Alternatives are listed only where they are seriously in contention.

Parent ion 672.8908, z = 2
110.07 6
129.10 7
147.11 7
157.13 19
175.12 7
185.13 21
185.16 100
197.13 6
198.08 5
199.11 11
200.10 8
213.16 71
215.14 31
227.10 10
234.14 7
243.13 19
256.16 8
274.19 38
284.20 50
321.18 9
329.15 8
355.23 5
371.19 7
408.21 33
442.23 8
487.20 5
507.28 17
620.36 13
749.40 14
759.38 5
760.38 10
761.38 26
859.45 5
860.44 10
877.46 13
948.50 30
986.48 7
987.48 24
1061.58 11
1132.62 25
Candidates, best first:
- VIALAQELVSSSK	high
Modifications: none
Calculated mass: 1343.7660 Da
Precursor error: +0.8 ppm
Share of listed intensity explained: 77%
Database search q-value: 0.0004
Measured neutral mass: 1343.767 Da
Order taken from the database: V1-I2
Annotated peaks:
110.07 6 unassigned
129.10 7 y1-H2O
147.11 7 y1
157.13 19 int IA-CO
175.12 7 unassigned
185.13 21 int IA
185.16 100 a2
197.13 6 unassigned
198.08 5 unassigned
199.11 11 unassigned
200.10 8 int AQ
213.16 71 b2
215.14 31 int EL-CO
227.10 10 unassigned
234.14 7 y2
243.13 19 int EL
256.16 8 int ALA
274.19 38 unassigned
284.20 50 b3
321.18 9 y3
329.15 8 int AQE
355.23 5 unassigned
371.19 7 int QEL
408.21 33 y4
442.23 8 int LAQE
487.20 5 unassigned
507.28 17 y5
620.36 13 y6
749.40 14 y7
759.38 5 unassigned
760.38 10 unassigned
761.38 26 unassigned
859.45 5 y8-H2O
860.44 10 y8-NH3
877.46 13 y8
948.50 30 y9
986.48 7 unassigned
987.48 24 unassigned
1061.58 11 y10
1132.62 25 y11

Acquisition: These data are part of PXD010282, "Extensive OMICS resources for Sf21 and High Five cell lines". Species listed for the study: Spodoptera frugiperda and Trichoplusia ni. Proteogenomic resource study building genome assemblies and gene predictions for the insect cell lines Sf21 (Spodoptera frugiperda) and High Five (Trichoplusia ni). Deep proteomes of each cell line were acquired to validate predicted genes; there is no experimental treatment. Conditions of this sample: strain: Sf21; material: cells; extract: tryptic peptides, high pH reversed-phase prefractionated; method: MaxQuant Andromeda peak list, HCD FTMS. Peptides were produced with trypsin as the protease. Multiply charged fragments may be listed at their singly charged m/z, since the data were charge-deconvoluted.